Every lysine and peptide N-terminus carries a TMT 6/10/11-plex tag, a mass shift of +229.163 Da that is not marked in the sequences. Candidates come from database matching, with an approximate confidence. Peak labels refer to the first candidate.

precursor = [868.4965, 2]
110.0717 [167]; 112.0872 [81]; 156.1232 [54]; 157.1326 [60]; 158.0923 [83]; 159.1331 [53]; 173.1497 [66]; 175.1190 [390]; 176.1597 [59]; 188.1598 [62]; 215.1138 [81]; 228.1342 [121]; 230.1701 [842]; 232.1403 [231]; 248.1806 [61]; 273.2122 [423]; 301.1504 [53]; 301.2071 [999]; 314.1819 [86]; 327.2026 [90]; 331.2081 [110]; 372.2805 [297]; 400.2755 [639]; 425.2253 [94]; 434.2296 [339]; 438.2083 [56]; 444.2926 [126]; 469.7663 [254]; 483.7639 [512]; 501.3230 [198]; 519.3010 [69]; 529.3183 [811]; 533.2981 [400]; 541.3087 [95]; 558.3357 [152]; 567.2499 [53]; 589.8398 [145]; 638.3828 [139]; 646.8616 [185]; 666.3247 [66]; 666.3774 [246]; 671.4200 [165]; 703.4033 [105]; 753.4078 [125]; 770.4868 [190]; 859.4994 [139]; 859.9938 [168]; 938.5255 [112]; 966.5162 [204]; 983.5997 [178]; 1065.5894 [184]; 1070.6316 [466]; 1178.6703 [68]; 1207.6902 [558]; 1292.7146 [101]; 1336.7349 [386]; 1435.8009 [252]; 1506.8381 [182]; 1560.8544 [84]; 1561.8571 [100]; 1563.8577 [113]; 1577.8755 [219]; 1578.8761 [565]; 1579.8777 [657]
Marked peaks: y1 +R at 175.1190; y2 +G at 232.1403; y3 +V at 331.2081; y4 +L at 444.2926; y5 +N at 558.3357; y6 +I at 671.4200; y7 +V at 770.4868; y9 +NV at 983.5997; y10 +S at 1070.6316; y11 +H at 1207.6902; y12 +E at 1336.7349; y13 +V at 1435.8009; b1 +A at 301.2071; b2 +V at 400.2755; b3 +E at 529.3183; b4 +H at 666.3774; b5 +S at 753.4078; b7 +NV at 966.5162; b7^2+ at 483.7639; b8 +V at 1065.5894; b8^2+ at 533.2981; b9 +I at 1178.6703; b9^2+ at 589.8398; b10 +N at 1292.7146; b10^2+ at 646.8616; b11^2+ +L at 703.4033; y1-NH3 at 158.0923; y2-NH3 at 215.1138; y3-NH3 at 314.1819; y5-NH3 at 541.3087; a1 at 273.2122; a2 at 372.2805; a3 at 501.3230; a4 at 638.3828; a7 at 938.5255; precursor-H2O^2+ at 859.4994; precursor-NH3^2+ at 859.9938; internal IN at 228.1342; internal SNV at 301.1504; internal VIN at 327.2026; internal HSNV at 438.2083; imm(H) at 110.0717; imm(R-NH3) at 112.0872; intact tag at 230.1701
Peptide: AVEHSNVVINLVGR (confidence 99%)
Modified residues: only the fixed ones
Theoretical neutral mass: 1734.9944 Da
Error: -9.2 ppm
Share of listed intensity explained: 78%
Bonds covered: 12 of 13
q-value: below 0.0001
Order not fixed by the main ion series: N6-V7

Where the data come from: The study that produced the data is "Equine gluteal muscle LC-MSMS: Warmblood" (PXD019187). Origin (species): Equus caballus. Sample details: strain: Warmblood; material: gluteus medius muscle; mixed groups: myofibrillar myopathy and control horses in one TMT10 set; extract: RIPA buffer protein extract, tryptic peptides. Cleaved with trypsin. Spectrometer: Q Exactive HF.